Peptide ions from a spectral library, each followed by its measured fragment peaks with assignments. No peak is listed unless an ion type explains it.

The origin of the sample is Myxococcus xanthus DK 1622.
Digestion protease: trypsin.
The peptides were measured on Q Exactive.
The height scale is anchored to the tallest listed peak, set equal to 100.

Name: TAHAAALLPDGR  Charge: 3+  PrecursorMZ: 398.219
86.097 100 L/I immonium
110.072 13 H immonium
112.087 2 R-NH3 immonium
158.093 5 y1-NH3+
175.119 17 y1+
183.149 6 int LP-CO
209.105 3 int AH
211.144 2 int LP
213.087 2 int PD
222.614 27 y4++
232.140 38 y2+
310.150 4 b3+
347.168 23 y3+
351.176 4 int AHAA
363.182 2 b4-H2O+
381.186 5 b4+
426.213 2 y4-H2O+
444.221 33 y4+
452.225 7 b5+
523.262 22 b6+
546.303 13 y11++
636.346 15 b7+
Confidence: 99%

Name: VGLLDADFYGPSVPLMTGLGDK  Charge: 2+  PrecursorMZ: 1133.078
169.097 5 int SV-H2O
171.113 7 int GL
187.108 8 int SV
229.118 5 int LD
270.181 30 b3+
284.197 4 int GLL
300.155 4 int LDA
302.098 6 int DAD
319.161 13 y3+
334.139 4 int ADF
342.200 4 int LLD
399.225 8 int GLLD
415.183 9 int LDAD
449.168 6 int DADF
480.281 7 b5-H2O+
489.267 17 y5+
498.294 7 b5+
569.325 5 b6+
590.316 24 y6+
666.350 7 b7-H2O+
684.353 11 b7+
721.356 21 y7+
813.413 4 b8-H2O+
831.424 8 b8+
913.482 6 y9-H2O+
931.491 100 y9+
994.487 5 b9+
1030.569 7 y10+
1117.584 4 y11+
1214.648 37 y12+
1271.667 71 y13+
1434.728 31 y14+
1581.792 17 y15+
1696.833 12 y16+
1767.872 6 y17+
1882.900 6 y18+
Confidence: 99%